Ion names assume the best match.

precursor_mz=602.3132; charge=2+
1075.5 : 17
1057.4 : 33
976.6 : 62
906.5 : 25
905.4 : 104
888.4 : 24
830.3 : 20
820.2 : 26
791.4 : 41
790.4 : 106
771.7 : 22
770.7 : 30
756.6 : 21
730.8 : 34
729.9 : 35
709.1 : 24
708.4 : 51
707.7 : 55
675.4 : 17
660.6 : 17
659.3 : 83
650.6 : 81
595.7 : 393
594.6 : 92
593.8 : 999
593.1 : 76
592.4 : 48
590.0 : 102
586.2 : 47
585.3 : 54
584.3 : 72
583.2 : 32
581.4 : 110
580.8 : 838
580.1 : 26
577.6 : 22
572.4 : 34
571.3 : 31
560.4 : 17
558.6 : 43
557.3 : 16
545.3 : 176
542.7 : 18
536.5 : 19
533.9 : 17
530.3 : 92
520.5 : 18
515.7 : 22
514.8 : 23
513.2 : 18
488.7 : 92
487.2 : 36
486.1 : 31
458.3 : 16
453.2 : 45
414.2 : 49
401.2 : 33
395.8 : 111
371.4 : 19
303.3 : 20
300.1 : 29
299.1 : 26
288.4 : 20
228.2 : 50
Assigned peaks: [(303.3, "y2+ +RK"), (530.3, "y4+ +NL"), (659.3, "y5+ +E"), (790.4, "y6+ +M"), (395.8, "y6++"), (905.4, "y7+ +D"), (453.2, "y7++"), (976.6, "y8+ +A"), (488.7, "y8++"), (228.2, "b2+ +(carb)-AL"), (299.1, "b3+ +A"), (414.2, "b4+ +D"), (545.3, "b5+ +M"), (1057.4, "b9+"), (888.4, "y7-NH3+"), (593.8, "prec-H2O++"), (791.4, "y6+ isotope"), (906.5, "y7+ isotope")]
Call: (carb)-ALADMENLRK 90%
Formula: C49H86N16O17S
Calculated mass: 1202.6078 Da
Precursor error: +3.4 ppm
Matched intensity: 43%
Backbone bonds with an ion: 7 of 9
Protein's organism: Acidithiobacillus caldus
Observed mass: 1202.612 Da

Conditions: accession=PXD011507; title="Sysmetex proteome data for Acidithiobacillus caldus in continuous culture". The sample comes from Acidithiobacillus caldus. Reference proteome of the acidophilic sulfur-oxidising bacterium Acidithiobacillus caldus grown axenically in continuous culture, part of a biomining project studying planktonic and biofilm cells of single and mixed acidophile cultures on chalcopyrite. Conditions of this sample: strain: DSM 8584; genome: GCF_000175575.2; setting: axenic continuous culture, 38 °C; medium: Mackintosh basal salt medium with 5 mM potassium tetrathionate, pH 2.0. enzyme=trypsin. For these measurements the instrument was LTQ Orbitrap Elite and fragmentation was done by CID. Fragment tolerance: 0.5 m/z.